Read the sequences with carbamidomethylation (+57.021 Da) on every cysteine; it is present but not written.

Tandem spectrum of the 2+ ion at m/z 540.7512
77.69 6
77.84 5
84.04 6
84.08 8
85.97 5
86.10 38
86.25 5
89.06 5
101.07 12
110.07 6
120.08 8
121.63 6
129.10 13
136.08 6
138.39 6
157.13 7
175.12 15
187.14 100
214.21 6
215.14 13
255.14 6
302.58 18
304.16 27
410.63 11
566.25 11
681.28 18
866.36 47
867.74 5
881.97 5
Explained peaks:
mz,ion
84.04,imm E-18
86.10,imm L/I
101.07,imm Q
120.08,imm F
175.12,y1
187.14,a2
215.14,b2
304.16,y2
566.25,y4
681.28,y5
866.36,y7
Peptide: TLGQDFDER
Probability correct: 99%
Molecular formula: C45H69N13O18
Monoisotopic mass: 1079.4884 Da
Share of listed intensity explained: 70%
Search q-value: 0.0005
Stretches of unproven order: T1-L2, G3-Q4, F6-D7

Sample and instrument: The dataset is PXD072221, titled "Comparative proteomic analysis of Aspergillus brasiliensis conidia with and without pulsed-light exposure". The sample was sourced from Aspergillus brasiliensis CBS 101740. The sample: strain: CBS 101740; material: conidia; treatment: untreated control; dose: 0 J/cm2. Digestion of the proteins employed trypsin. What were the spectra measured on? Q Exactive HF.